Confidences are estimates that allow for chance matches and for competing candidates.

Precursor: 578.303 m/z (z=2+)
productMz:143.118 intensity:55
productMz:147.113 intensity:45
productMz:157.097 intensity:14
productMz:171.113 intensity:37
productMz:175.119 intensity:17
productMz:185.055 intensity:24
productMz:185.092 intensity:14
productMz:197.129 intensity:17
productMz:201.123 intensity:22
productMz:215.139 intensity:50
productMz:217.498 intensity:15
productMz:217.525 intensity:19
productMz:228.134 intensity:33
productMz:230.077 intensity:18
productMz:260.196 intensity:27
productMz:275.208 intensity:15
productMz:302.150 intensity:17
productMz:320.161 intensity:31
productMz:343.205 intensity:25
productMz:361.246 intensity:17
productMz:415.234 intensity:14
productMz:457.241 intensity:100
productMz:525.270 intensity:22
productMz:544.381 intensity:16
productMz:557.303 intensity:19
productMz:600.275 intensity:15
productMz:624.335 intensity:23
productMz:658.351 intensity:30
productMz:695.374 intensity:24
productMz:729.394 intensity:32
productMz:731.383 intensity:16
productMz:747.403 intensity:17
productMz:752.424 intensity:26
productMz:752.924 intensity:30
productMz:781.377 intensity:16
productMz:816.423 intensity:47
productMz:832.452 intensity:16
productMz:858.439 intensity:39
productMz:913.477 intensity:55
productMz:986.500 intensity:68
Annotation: 175.12 y1 +R; 343.21 y3 +AP; 557.30 y5 +VD; 658.35 y6 +T; 729.39 y7 +A; 816.42 y8 +S; 913.48 y9 +P; 457.24 y9^2+; 215.14 a2
Assignment: ELPSATVDAPR (prob. 99%)
Mods: none; Calculated mass: 1154.5932 Da; Share of listed intensity explained: 33%; Bonds covered: 7 of 10; Source protein: Armadillo-like helical domain-containing protein 4 (ARMH4, Q2TA21); Location: 485-495; Organism: Bos taurus; Order taken from the database: E1-L2, V7-D8, A9-P10

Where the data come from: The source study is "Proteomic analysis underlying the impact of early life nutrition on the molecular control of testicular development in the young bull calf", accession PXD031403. Origin (species): Bos taurus. Sample conditions: material: testes parenchyma. Proteins were digested with trypsin. Instrument used: Q Exactive. Fragmentation used: HCD.